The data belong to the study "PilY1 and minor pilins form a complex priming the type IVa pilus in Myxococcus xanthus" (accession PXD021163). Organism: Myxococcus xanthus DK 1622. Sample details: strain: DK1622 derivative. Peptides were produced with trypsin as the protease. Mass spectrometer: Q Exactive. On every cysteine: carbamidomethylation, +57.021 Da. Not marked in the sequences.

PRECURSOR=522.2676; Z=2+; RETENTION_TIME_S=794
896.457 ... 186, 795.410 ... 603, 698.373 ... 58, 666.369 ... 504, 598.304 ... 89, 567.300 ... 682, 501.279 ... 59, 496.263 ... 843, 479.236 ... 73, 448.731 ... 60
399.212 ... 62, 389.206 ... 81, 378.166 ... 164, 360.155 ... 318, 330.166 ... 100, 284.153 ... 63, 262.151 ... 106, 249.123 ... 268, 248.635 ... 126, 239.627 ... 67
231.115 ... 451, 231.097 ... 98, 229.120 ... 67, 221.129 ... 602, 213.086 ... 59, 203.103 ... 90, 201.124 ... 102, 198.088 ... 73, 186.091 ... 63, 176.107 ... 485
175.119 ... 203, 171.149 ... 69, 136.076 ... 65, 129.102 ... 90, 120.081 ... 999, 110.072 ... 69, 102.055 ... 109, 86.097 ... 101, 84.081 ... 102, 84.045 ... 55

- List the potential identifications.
  FTEVAPHSR
Match confidence: 0.99

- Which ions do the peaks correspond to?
  84.045 = Imm-E-H2O, 102.055 = Imm-E, 110.072 = Imm-H, 120.081 = Imm-F, 175.119 = y1+, 201.124 = int(EV-CO), 203.103 = int(TE-CO), 213.086 = int(TE-H2O), 221.129 = a2+, 229.120 = int(EV), 231.097 = int(TE), 231.115 = b2-H2O+, 239.627 = y4-H2O++, 248.635 = y4++, 249.123 = b2+, 262.151 = y2+, 284.153 = y5++, 330.166 = int(TEV), 360.155 = b3-H2O+, 378.166 = b3+, 389.206 = y7-H2O++, 399.212 = y3+, 448.731 = y8++, 479.236 = y4-NH3+, 496.263 = y4+, 567.300 = y5+, 666.369 = y6+, 795.410 = y7+, 896.457 = y8+